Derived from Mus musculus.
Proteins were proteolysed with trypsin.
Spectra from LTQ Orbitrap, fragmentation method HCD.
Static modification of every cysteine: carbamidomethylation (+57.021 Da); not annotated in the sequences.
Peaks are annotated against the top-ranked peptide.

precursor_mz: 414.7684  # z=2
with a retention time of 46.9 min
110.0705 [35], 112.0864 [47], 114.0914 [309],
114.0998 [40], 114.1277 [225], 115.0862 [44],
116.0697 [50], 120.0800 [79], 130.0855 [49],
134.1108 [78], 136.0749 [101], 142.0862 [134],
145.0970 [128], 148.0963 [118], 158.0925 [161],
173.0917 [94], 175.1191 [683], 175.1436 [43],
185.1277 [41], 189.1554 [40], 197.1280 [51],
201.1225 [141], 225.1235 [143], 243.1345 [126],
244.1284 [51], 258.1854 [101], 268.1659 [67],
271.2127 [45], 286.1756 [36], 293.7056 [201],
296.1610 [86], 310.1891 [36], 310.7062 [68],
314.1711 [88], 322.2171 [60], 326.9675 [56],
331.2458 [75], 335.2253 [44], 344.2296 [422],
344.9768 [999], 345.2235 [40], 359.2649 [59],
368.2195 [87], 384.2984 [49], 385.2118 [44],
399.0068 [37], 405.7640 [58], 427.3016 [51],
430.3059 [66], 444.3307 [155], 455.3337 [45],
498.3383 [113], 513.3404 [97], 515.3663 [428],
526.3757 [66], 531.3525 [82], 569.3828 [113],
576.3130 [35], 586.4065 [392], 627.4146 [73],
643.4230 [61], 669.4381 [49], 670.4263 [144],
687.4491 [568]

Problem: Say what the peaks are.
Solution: 175.1436 y1, 331.2458 y2, 444.3307 y3, 515.3663 y4, 258.1854 y4++, 586.4065 y5, 293.7056 y5++, 243.1345 b2, 314.1711 b3, 385.2118 b4, 427.3016 y3-NH3, 498.3383 y4-NH3, 569.3828 y5-NH3, 225.1235 b2-H2O, 296.1610 b3-H2O, 286.1756 a3, 405.7640 prec-H2O++, 112.0864 immonium R-NH3

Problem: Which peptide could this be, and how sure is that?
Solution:
#1 [+28.0313]-VDAAIRK[+28.0313]: high

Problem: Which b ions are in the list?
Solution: b2, b3 and b4.

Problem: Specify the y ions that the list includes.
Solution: y1, y2, y3, y4 and y5.

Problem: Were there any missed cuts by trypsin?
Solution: 1 (after R6).

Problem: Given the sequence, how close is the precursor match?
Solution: Referenced to the computed m/z of 414.7687, the error is -0.8 ppm.